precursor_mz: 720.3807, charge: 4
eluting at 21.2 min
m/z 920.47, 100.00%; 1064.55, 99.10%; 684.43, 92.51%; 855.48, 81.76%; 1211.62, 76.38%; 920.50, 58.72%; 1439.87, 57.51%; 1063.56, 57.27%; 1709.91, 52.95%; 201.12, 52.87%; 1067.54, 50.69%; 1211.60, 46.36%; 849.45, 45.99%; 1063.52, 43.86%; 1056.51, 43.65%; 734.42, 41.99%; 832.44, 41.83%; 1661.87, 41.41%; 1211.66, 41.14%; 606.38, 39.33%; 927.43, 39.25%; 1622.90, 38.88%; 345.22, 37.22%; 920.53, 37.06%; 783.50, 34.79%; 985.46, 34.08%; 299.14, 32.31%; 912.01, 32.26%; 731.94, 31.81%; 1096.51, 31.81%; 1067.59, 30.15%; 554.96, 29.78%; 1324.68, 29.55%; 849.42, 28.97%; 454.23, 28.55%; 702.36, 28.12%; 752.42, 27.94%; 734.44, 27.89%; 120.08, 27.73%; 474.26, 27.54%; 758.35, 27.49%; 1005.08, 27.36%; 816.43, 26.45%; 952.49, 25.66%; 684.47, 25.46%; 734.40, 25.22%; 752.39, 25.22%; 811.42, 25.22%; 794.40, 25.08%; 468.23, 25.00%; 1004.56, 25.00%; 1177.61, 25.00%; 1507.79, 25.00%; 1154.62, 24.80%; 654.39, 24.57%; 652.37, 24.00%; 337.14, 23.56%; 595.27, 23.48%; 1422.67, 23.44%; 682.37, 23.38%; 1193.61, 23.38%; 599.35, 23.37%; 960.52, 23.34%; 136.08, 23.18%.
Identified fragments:
| m/z | ion |
|---|---|
| 684.43 | y(6) |
| 783.50 | y(7) +V |
| 731.94 | y(14)^2 |
| 1622.90 | y(15) +C[Carbamidomethyl] |
| 855.48 | y(16)^2 +S |
| 912.01 | y(17)^2 +I |
| 1004.56 | y(20)^2 +GGA |
| 985.46 | b(9) |
| 299.14 | a(2) |
| 136.08 | Y immonium |
Assignment: YYSLC[Carbamidomethyl]ALGGAISC[Carbamidomethyl]GVTHTAIVPLDLVK (very likely)
Modified residues: carbamidomethylation on C5 and carbamidomethylation on C13
Precursor error: +5.8 ppm
Matched intensity: 18%
Bond coverage: 8 of 26
Order taken from the database: Y1-L7, G14-I20, P22-K27

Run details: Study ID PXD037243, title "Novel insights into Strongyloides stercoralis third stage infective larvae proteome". This one is from Strongyloides stercoralis. Sample details: material: infective third-stage larvae (iL3); time: 3 days agar plate culture; extract: RapiGest SF in TEAB lysate, tryptic digest. Digest: trypsin. Acquisition instrument: TripleTOF 5600.